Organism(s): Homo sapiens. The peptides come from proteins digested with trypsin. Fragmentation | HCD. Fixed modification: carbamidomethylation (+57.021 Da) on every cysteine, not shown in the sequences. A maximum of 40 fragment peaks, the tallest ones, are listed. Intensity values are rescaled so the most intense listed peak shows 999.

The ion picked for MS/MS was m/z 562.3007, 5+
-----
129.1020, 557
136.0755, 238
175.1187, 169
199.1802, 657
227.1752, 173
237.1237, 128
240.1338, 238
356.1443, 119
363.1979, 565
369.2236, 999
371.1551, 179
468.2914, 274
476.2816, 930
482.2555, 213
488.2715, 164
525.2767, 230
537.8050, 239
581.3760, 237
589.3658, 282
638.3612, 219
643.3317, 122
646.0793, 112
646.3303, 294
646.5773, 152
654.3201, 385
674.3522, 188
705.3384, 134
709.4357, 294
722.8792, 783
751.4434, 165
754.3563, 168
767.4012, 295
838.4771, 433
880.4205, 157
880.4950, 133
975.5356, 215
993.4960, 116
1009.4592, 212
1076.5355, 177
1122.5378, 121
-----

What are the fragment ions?
- y1, 175.12
- y3, 369.22
- y4, 468.29
- y5, 581.38
- y6, 709.44
- y7, 838.48
- y8, 975.54
- y8++, 488.27
- y9++, 537.81
- y12++, 674.35
- y13++, 722.88
- y13+++, 482.26
- y17+++, 643.33
- b2, 227.18
- b7, 751.44
- b8, 880.50
- a2, 199.18
- int EPE, 356.14
- int PASD, 371.16

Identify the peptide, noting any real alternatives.
LLVRGPDEPEEKPASDVHEQLVPPR
Probability correct: 0.99
Lower-ranked matches: n/a

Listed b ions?
b2, b7 and b8.

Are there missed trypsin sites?
The chain stayed uncut after R4, which makes 1.

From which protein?
Obscurin (OBSCN, Q5VST9), residues 5348 to 5372.

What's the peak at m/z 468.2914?
That peak, m/z 468.2914, is y4: the last 4 residues (VPPR), charge 1+.